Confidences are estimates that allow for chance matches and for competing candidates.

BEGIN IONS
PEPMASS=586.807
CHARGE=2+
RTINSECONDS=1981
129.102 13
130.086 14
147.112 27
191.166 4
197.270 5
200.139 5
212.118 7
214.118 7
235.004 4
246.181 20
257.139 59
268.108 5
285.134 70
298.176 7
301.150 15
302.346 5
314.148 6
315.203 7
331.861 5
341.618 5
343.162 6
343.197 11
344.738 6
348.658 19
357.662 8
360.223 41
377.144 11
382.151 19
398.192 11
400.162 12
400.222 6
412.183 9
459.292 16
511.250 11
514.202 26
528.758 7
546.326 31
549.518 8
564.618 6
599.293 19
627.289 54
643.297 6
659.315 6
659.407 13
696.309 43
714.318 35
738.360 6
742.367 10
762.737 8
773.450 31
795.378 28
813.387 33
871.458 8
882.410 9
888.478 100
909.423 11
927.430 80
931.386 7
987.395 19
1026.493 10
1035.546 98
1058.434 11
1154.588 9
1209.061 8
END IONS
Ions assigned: 147.112 = y1 +K, 246.181 = y2 +V, 360.223 = y3 +N, 459.292 = y4 +V, 546.326 = y5 +S, 659.407 = y6 +I, 773.450 = y7 +N, 888.478 = y8 +D, 1035.546 = y9 +F, 285.134 = b2 +HF, 400.162 = b3 +D, 514.202 = b4 +N, 627.289 = b5 +I, 314.148 = b5²⁺, 714.318 = b6 +S, 357.662 = b6²⁺, 813.387 = b7 +V, 927.430 = b8 +N, 1026.493 = b9 +V, 129.102 = y1-H2O, 130.086 = y1-NH3, 343.197 = y3-NH3, 871.458 = y8-NH3, 382.151 = b3-H2O, 696.309 = b6-H2O, 348.658 = b6-H2O²⁺, 795.378 = b7-H2O, 398.192 = b7-H2O²⁺, 909.423 = b8-H2O, 257.139 = a2, 599.293 = a5, 214.118 = internal-VN, 301.150 = internal-SVN, 343.162 = internal-DNI, 377.144 = internal-FDN, 400.222 = internal-SVNV
ID: HFDNISVNVK
Confidence in the match: confident, 99%
PTMs: none
Chemical formula: C52H81N15O16
Monoisotopic mass: 1171.5986 Da
Backbone bonds with an ion: 9 of 9
Precursor neutral mass: 1171.599 Da
Residues whose order the peaks leave open: none

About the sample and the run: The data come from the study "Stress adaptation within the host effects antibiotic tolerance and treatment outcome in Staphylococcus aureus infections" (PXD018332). Derived from Staphylococcus aureus. Experimental condition: extract: insoluble protein fraction, trypsin digest. Peptides were produced with trypsin as the protease. Spectrometer: Q Exactive.